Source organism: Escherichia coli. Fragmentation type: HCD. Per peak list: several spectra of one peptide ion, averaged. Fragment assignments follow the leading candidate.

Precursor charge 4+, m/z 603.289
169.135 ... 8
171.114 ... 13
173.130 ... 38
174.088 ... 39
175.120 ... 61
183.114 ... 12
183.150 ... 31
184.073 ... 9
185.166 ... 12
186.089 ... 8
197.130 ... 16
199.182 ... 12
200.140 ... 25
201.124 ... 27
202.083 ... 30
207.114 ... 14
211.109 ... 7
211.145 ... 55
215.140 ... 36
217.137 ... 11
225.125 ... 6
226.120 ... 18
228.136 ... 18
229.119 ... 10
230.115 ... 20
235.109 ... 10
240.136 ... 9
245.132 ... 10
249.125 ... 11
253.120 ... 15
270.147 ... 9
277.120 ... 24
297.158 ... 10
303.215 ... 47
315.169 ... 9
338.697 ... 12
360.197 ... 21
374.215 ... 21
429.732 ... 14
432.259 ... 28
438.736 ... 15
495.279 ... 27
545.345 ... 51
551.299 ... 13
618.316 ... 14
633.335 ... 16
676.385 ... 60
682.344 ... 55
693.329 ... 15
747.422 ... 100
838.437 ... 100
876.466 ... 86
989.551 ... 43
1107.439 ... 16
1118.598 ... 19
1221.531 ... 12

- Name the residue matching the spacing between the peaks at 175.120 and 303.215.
  gap=128.095; residue=lysine (K); residue mass=128.095

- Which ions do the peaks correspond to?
  * 747.422 = y6
* 876.466 = y7
* 175.120 = y1
* 676.385 = y5
* 545.345 = y4
* 303.215 = y2
* 989.551 = y8
* 174.088 = a2
* 173.130 = SI-CO internal
* 202.083 = b2
* 432.259 = y3
* 201.124 = SI internal
* 495.279 = y8++
* 277.120 = FE internal
* 374.215 = y6++
* 1118.598 = y9
* 633.335 = y10++
* 438.736 = y7++
* 429.732 = y7-H2O++
* 207.114 = SF-CO internal
* 183.114 = SI-H2O internal
* 338.697 = y5++
* 217.137 = ML-CO internal
* 249.125 = FE-CO internal
* 235.109 = SF internal
* 297.158 = b3-H2O
* 245.132 = ML internal
* 315.169 = b3
* 184.073 = b2-H2O

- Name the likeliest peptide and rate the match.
  NSIENHFDTSFELEAMLEKR
Conf.: 99%

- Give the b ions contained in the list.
  b2 and b3.

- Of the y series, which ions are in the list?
  y1, y2, y3, y4, y5, y6, y7, y8, y9 and y10.

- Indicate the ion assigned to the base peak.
  m/z: 747.422 | Ion: y6 | Description: the last 6 residues (AMLEKR), charge 1+